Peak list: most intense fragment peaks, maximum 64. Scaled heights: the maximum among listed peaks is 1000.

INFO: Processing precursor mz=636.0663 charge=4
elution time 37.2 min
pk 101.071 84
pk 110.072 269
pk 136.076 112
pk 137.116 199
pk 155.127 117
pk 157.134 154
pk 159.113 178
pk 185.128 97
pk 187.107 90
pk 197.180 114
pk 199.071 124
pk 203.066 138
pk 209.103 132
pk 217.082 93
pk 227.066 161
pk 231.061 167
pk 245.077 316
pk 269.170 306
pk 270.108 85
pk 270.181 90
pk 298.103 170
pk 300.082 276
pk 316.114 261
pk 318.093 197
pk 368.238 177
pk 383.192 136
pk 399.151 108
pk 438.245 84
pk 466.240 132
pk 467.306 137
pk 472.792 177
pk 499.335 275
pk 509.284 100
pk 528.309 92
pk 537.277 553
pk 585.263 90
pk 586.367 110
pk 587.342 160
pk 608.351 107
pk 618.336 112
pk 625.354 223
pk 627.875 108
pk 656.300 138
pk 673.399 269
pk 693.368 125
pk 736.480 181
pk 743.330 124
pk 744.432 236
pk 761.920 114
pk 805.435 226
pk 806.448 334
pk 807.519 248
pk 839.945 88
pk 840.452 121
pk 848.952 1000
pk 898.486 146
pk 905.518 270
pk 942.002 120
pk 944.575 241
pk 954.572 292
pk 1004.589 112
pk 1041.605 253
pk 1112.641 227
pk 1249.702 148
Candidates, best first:
* EDALDDSVSSSSVHASPLASSPVRK [99%]
PTMs: none | Elemental formula: C105H173N31O42 | Calculated monoisotopic mass: 2540.2354 Da | Error: +0.3 ppm | Residues the ladder does not order: E1-D2, L4-D6, S11-V13, P17-L18, P22-K25
Labelled peaks: [(110.072, "immonium H"), (157.134, "int AL-CO"), (159.113, "int SV-CO"), (185.128, "int AL"), (187.107, "int SV"), (203.066, "int DS"), (209.103, "int HA"), (217.082, "a2"), (227.066, "b2-H2O"), (231.061, "int DD"), (245.077, "b2"), (298.103, "b3-H2O"), (300.082, "int DDS-H2O"), (316.114, "b3"), (318.093, "int DDS"), (499.335, "y4"), (586.367, "y5"), (625.354, "y12^2"), (673.399, "y6"), (744.432, "y7"), (761.920, "y15^2"), (805.435, "y16^2"), (839.945, "y17-H2O^2"), (840.452, "y17-H2O^2 M+1"), (848.952, "y17^2"), (898.486, "y18^2"), (942.002, "y19^2"), (954.572, "y9"), (1041.605, "y10"), (1112.641, "y11"), (1249.702, "y12")]

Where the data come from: The material is from Homo sapiens. Recorded for this sample: strain: HEK293; material: cells; extract: total proteome; method: SILAC labelling; fraction: 03. Digestion was done with trypsin. Fragmentation technique: HCD.